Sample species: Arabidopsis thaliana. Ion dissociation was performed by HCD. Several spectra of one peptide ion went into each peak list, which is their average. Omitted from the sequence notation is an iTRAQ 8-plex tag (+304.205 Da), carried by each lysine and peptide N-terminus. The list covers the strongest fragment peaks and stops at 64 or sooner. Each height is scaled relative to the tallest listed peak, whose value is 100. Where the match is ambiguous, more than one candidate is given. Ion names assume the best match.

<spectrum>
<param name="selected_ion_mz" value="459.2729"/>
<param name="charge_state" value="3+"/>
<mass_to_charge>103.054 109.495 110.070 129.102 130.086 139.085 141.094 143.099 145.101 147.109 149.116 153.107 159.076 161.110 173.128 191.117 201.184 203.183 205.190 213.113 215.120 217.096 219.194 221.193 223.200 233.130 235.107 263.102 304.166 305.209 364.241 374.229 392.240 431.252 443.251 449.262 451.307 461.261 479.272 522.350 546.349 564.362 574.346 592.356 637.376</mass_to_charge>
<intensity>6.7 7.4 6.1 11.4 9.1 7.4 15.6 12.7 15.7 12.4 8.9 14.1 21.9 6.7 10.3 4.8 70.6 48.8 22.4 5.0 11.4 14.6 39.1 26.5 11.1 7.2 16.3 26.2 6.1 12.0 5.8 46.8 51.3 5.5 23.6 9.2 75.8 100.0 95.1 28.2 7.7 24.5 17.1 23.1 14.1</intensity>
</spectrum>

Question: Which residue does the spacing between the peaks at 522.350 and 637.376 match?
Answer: The gap is 115.026, which matches aspartate (D), residue mass 115.027.

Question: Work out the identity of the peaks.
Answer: internal FD-CO at 235.11, internal FD at 263.10, tag ion at 305.21, a1 at 364.24, b1 at 392.24, y5^2 at 449.26, y1 at 451.31, b2-H2O at 461.26, b2 at 479.27, y2 at 522.35, a3 at 564.36, b3-H2O at 574.35, b3 at 592.36, y3 at 637.38

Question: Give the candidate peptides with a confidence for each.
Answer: SSIFDAK, probability 99%

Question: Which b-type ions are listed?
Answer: b1, b2 and b3.

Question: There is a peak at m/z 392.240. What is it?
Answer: m/z 392.240 is identified as b1, representing the first residue (S), charge 1+.

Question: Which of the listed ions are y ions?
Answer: y1, y2, y3 and y5.